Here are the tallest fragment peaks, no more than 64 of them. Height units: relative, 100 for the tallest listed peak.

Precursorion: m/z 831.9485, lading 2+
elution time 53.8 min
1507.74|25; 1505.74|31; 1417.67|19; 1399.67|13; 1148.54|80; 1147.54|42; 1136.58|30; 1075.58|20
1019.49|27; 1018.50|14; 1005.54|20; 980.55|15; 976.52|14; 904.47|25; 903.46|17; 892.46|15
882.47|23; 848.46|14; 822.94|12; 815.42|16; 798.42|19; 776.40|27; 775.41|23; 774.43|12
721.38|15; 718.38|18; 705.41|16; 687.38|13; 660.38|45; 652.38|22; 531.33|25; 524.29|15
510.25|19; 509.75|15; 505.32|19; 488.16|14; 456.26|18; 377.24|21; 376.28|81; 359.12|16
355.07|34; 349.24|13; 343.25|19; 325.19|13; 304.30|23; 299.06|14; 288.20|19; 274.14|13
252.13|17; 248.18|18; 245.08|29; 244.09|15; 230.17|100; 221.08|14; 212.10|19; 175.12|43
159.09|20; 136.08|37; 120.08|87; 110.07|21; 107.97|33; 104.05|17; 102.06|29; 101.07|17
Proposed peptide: (+229.16)-FFYQFLLGNER (0.99)
Chemical formula: C78[13C]4H116N17[15N]O19; Monoisotopic mass: 1661.8769 Da; Matched intensity: 27%; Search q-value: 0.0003; Protein match: Vacuolar protein sorting-associated protein 52 homolog (Vps52, O55166); Residues: 268-278; Organism: Rattus norvegicus; Measured neutral mass: 1661.882 Da
Identified fragments: 101.07 Q immonium; 102.06 E immonium; 120.08 F immonium; 136.08 Y immonium; 175.12 y1; 230.17 whole tag; 349.24 a1; 377.24 b1; 687.38 b3; 815.42 b4; 822.94 prec-H2O^2; 848.46 y7; 976.52 y8; 1075.58 b6

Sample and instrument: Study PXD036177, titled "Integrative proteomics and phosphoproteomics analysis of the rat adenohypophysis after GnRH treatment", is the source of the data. Sample source (organism): Rattus norvegicus. Sample details: material: adenohypophysis; multiplexed conditions: negative control and GnRH (gonadorelin) treated. Enzyme used for proteolysis: trypsin. The instrument in this experiment was Q Exactive HF; ions were fragmented by HCD.